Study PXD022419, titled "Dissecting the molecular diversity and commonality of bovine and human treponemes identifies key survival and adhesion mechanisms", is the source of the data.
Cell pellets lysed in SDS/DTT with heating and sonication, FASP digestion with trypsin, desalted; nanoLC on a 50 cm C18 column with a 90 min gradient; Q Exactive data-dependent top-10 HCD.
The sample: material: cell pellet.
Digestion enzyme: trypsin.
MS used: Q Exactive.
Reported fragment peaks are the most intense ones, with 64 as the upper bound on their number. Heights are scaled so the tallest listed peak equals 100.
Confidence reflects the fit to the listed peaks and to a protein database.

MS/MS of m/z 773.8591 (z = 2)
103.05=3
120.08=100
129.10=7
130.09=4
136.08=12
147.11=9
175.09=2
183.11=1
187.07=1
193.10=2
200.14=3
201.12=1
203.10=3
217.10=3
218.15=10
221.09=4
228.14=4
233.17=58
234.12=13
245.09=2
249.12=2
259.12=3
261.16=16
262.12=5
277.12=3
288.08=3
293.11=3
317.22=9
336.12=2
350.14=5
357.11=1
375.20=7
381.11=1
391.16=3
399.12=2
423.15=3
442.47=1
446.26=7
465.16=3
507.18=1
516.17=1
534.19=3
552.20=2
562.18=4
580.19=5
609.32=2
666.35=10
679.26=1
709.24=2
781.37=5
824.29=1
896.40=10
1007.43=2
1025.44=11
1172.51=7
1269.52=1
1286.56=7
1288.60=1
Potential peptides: {"FINFEDDGYEVAK": "99%"}
Monoisotopic mass: 1545.6987 Da
Explained intensity: 88%
Neutral mass: 1545.704 Da
Stretches of unproven order: F1-I2
Peaks accounted for:
103.05=3 "none"
120.08=100 "immonium F"
129.10=7 "y1-H2O"
130.09=4 "y1-NH3"
136.08=12 "immonium Y"
147.11=9 "y1"
175.09=2 "none"
183.11=1 "none"
187.07=1 "none"
193.10=2 "internal GY-CO"
200.14=3 "y2-H2O"
201.12=1 "y2-NH3"
203.10=3 "none"
217.10=3 "none"
218.15=10 "y2"
221.09=4 "internal GY"
228.14=4 "internal IN"
233.17=58 "a2"
234.12=13 "internal NF-CO"
245.09=2 "none"
249.12=2 "internal FE-CO"
259.12=3 "none"
261.16=16 "b2"
262.12=5 "internal NF"
277.12=3 "internal FE"
288.08=3 "internal DDG"
293.11=3 "internal YE"
317.22=9 "y3"
336.12=2 "internal DGY"
350.14=5 "internal GYE"
357.11=1 "none"
375.20=7 "b3"
381.11=1 "none"
391.16=3 "internal NFE"
399.12=2 "none"
423.15=3 "none"
442.47=1 "none"
446.26=7 "y4"
465.16=3 "internal DGYE"
507.18=1 "none"
516.17=1 "none"
534.19=3 "none"
552.20=2 "none"
562.18=4 "none"
580.19=5 "none"
609.32=2 "y5"
666.35=10 "y6"
679.26=1 "none"
709.24=2 "none"
781.37=5 "y7"
824.29=1 "none"
896.40=10 "y8"
1007.43=2 "y9-H2O"
1025.44=11 "y9"
1172.51=7 "y10"
1269.52=1 "y11-NH3"
1286.56=7 "y11"
1288.60=1 "none"